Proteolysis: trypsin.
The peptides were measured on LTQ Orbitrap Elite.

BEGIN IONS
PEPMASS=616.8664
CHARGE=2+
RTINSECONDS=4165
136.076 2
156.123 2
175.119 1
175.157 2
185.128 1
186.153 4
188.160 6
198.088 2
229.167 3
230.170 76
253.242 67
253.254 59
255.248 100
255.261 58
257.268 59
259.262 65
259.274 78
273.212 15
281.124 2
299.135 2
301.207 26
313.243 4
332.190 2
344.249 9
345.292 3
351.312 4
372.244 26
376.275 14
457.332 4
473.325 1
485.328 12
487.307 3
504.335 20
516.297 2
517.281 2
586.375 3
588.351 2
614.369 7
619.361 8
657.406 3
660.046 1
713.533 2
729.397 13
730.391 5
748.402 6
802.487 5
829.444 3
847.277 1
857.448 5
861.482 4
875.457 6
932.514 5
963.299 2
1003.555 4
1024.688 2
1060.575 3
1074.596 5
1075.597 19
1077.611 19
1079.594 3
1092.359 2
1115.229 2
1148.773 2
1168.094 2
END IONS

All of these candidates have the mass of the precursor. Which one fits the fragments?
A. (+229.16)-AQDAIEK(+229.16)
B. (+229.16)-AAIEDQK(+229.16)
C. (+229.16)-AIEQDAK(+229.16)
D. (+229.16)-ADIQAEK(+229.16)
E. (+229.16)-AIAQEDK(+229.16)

B = (+229.16)-AAIEDQK(+229.16). b and y ions matched to peaks: 4 for A, 11 for B, 4 for C, 4 for D and 6 for E.

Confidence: very high
Fragment assignments: 376.275 y1, 504.335 y2, 619.361 y3, 748.402 y4, 861.482 y5, 301.207 b1, 372.244 b2, 485.328 b3, 614.369 b4, 729.397 b5, 857.448 b6, 487.307 y2-NH3, 730.391 y4-H2O, 273.212 a1, 344.249 a2, 457.332 a3, 586.375 a4, 230.170 cleaved tag